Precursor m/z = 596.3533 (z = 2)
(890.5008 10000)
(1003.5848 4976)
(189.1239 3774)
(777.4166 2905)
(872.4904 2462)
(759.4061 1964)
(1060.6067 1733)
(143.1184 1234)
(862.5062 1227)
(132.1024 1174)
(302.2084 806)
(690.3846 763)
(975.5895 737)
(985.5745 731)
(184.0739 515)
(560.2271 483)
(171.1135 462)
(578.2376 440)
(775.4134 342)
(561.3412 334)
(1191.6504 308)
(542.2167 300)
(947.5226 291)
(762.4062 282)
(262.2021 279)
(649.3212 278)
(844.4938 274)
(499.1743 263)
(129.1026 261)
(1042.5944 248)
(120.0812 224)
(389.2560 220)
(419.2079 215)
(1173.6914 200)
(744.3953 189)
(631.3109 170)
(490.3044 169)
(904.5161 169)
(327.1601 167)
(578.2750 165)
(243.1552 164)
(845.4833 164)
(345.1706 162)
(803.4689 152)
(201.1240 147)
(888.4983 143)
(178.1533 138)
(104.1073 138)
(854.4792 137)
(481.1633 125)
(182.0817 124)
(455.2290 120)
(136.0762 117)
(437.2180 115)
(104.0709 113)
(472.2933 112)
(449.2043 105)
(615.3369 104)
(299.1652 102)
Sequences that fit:
1. KLFTAESLIGL 99%
Modified residues: none | Calculated monoisotopic mass: 1190.6911 Da | Mass error: +0.8 ppm | Bond coverage: 8 of 10 | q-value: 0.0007 | Protein's organism: Homo sapiens | Precursor neutral mass: 1190.692 Da | Order not fixed by the main ion series: K1-F3
Fragment matches:
(890.5008 10000) <b8>
(1003.5848 4976) <b9>
(189.1239 3774) <y2>
(777.4166 2905) <b7>
(872.4904 2462) <b8-H2O>
(759.4061 1964) <b7-H2O>
(1060.6067 1733) <b10>
(143.1184 1234) <n/a>
(862.5062 1227) <a8>
(132.1024 1174) <y1>
(302.2084 806) <y3>
(690.3846 763) <b6>
(975.5895 737) <a9>
(985.5745 731) <b9-H2O>
(184.0739 515) <n/a>
(560.2271 483) <n/a>
(171.1135 462) <y2-H2O>
(578.2376 440) <n/a>
(775.4134 342) <n/a>
(561.3412 334) <b5>
(1191.6504 308) <n/a>
(542.2167 300) <n/a>
(947.5226 291) <n/a>
(762.4062 282) <n/a>
(262.2021 279) <n/a>
(649.3212 278) <n/a>
(844.4938 274) <n/a>
(499.1743 263) <n/a>
(129.1026 261) <n/a>
(1042.5944 248) <b10-H2O>
(120.0812 224) <Imm-F>
(389.2560 220) <b3>
(419.2079 215) <n/a>
(1173.6914 200) <n/a>
(744.3953 189) <n/a>
(631.3109 170) <n/a>
(490.3044 169) <b4>
(904.5161 169) <n/a>
(327.1601 167) <n/a>
(578.2750 165) <n/a>
(243.1552 164) <n/a>
(845.4833 164) <n/a>
(345.1706 162) <n/a>
(803.4689 152) <n/a>
(201.1240 147) <int(SL)>
(888.4983 143) <n/a>
(178.1533 138) <n/a>
(104.1073 138) <n/a>
(854.4792 137) <n/a>
(481.1633 125) <n/a>
(182.0817 124) <n/a>
(455.2290 120) <n/a>
(136.0762 117) <n/a>
(437.2180 115) <n/a>
(104.0709 113) <n/a>
(472.2933 112) <b4-H2O>
(449.2043 105) <int(FTAE)>
(615.3369 104) <n/a>
(299.1652 102) <n/a>

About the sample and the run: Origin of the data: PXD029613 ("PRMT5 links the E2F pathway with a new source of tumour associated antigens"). The sample was sourced from Homo sapiens. Sample conditions: strain: HCT116; material: colon cancer cells. The peptides were not produced by a protease digestion step. Tandem mass spectra were obtained on Orbitrap Fusion Lumos.